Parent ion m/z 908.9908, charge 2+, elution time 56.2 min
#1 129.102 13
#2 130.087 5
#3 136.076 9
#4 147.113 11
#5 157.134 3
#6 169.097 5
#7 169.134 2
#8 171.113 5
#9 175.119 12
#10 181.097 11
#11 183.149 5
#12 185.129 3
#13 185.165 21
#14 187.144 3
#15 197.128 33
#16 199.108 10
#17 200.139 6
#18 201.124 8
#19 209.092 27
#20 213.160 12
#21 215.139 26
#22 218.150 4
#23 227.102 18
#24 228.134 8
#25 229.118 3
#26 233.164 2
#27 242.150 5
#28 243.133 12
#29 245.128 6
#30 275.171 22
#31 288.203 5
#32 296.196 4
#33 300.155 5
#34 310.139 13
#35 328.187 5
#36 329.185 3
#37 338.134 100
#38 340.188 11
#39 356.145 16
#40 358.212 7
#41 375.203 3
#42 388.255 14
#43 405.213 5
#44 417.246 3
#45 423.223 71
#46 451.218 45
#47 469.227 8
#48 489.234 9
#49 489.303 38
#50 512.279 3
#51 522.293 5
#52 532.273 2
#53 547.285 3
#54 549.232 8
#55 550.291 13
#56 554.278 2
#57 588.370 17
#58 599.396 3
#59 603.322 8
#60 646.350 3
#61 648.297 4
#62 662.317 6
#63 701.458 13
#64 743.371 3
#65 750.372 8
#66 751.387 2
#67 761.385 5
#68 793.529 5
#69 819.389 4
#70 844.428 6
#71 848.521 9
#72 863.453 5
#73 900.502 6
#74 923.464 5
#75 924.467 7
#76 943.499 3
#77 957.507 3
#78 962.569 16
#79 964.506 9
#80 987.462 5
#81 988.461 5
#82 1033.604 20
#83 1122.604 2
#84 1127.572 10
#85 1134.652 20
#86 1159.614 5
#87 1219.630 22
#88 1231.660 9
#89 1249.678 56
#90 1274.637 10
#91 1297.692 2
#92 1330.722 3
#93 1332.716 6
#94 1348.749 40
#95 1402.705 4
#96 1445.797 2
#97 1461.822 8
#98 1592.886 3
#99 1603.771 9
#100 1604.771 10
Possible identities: {"EPEIVDTANFLVTLGAK": 0.99}
Mods: none; Chemical formula: C82H133N19O27; Mass error: +2.9 ppm; Intensity explained: 60%; Bond coverage: 15 of 16; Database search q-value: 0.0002; Precursor neutral mass: 1815.967 Da
Fragment ions:
129.102	y1-H2O
130.087	y1-NH3
147.113	y1
171.113	int. LG
187.144	int. TL-CO
197.128	int. TL-H2O
199.108	a2
200.139	y2-H2O
201.124	y2-NH3
209.092	b2-H2O
215.139	int. TL
218.150	y2
227.102	b2
242.150	int. LGA
243.133	int. EI
275.171	y3
328.187	int. IVD
338.134	b3-H2O
340.188	int. PEI
356.145	b3
375.203	int. NFL
388.255	y4
451.218	b4-H2O
469.227	b4
489.303	y5
550.291	b5-H2O
554.278	int. PEIVD
588.370	y6
701.458	y7
848.521	y8
962.569	y9
1033.604	y10
1134.652	y11
1231.660	y12-H2O
1249.678	y12
1348.749	y13
1461.822	y14
Further peaks fit a co-eluting peptide: IVGSGGAFYTLFADEIR, 2+, precursor 908.47. Ions: y1 175.119, b2 213.160, y2 288.203, y3 417.246, y4 532.273, y8 964.506, y9 1127.572, y10 1274.637, y12 1402.705, y15 1603.771

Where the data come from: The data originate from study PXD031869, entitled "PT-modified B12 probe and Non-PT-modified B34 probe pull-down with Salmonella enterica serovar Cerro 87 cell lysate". Source organism: Salmonella enterica subsp. enterica serovar Cerro. Experimental condition: strain: Cerro 87; material: cell lysate pull-down; medium: LB; treatment: PT-modified DNA probe B12 pull-down. The peptides come from proteins digested with trypsin. Acquisition instrument: Q Exactive.